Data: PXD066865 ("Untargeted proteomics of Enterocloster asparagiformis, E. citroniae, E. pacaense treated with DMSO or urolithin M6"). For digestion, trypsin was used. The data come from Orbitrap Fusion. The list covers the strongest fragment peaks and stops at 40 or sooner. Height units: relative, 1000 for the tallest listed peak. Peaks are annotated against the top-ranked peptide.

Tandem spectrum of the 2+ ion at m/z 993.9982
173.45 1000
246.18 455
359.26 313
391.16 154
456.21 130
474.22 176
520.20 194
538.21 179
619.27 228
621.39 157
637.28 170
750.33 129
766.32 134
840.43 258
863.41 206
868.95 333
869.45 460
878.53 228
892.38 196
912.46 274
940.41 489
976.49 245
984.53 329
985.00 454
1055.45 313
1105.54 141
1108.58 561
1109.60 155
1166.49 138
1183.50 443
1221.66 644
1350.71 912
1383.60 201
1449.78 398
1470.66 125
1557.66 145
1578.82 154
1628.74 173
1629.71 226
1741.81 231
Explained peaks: 246.18 (y(2)), 359.26 (y(3)), 391.16 (b(4)-H2O), 520.20 (b(5)-H2O), 538.21 (b(5)), 619.27 (b(6)-H2O), 621.39 (y(5)), 637.28 (b(6)), 766.32 (b(7)), 840.43 (y(14) 2+), 868.95 (y(15) 2+), 869.45 (y(15) 2+ isotope), 878.53 (y(7)), 912.46 (y(16) 2+), 1108.58 (y(9)), 1221.66 (y(10)), 1350.71 (y(11)), 1449.78 (y(12)), 1578.82 (y(13)), 1741.81 (b(15))
Match: YSGTEVELDDEKYVIVK
Probability: 90%
Other contenders: n/a
Formula: C89H139N19O32
Monoisotopic mass: 1985.9834 Da
Intensity explained: 54%
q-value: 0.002
Taxon: Enterocloster citroniae
Precursor neutral mass: 1985.982 Da